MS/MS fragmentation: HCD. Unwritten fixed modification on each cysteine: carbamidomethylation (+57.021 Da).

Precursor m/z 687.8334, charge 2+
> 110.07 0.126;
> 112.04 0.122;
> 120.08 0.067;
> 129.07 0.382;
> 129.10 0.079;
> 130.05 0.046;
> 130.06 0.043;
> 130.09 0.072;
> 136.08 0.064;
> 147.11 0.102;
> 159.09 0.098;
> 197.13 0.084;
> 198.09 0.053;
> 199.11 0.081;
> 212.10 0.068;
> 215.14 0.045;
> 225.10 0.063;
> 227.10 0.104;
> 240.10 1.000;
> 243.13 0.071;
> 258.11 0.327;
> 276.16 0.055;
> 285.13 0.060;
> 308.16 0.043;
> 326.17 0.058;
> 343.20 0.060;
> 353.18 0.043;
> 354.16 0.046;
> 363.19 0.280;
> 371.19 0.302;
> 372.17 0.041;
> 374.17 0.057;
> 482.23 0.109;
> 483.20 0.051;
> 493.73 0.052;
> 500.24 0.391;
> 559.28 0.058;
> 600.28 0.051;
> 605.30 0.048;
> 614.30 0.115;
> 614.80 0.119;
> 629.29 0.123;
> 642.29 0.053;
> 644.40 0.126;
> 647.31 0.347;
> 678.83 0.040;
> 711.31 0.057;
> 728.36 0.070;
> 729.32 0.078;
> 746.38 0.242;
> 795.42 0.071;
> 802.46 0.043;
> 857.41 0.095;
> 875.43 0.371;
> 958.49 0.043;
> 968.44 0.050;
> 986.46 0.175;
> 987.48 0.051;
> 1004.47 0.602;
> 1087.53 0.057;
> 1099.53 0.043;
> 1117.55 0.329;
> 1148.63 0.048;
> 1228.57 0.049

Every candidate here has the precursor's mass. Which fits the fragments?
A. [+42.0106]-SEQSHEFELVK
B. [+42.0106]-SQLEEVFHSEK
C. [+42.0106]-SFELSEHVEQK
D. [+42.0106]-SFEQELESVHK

Answer: B

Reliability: firm
Identified fragments: immonium H at 110.07 | immonium F at 120.08 | y1-H2O at 129.10 | b1 at 130.05 | y1-NH3 at 130.09 | y1 at 147.11 | internal-LE-CO at 215.14 | internal-HS at 225.10 | b2-H2O at 240.10 | internal-LE at 243.13 | b2 at 258.11 | y2 at 276.16 | internal-FH at 285.13 | a3 at 343.20 | b3-H2O at 353.18 | b3-NH3 at 354.16 | y3 at 363.19 | b3 at 371.19 | internal-LEE at 372.17 | y4-H2O at 482.23 | y8-H2O²⁺ at 493.73 | y9²⁺ at 559.28 | y10-H2O²⁺ at 614.30 | y10-NH3²⁺ at 614.80 | y5 at 647.31 | prec-H2O²⁺ at 678.83 | b6-NH3 at 711.31 | y6 at 746.38 | b7-H2O at 857.41 | y8-H2O at 986.46 | y8 at 1004.47 | y9 at 1117.55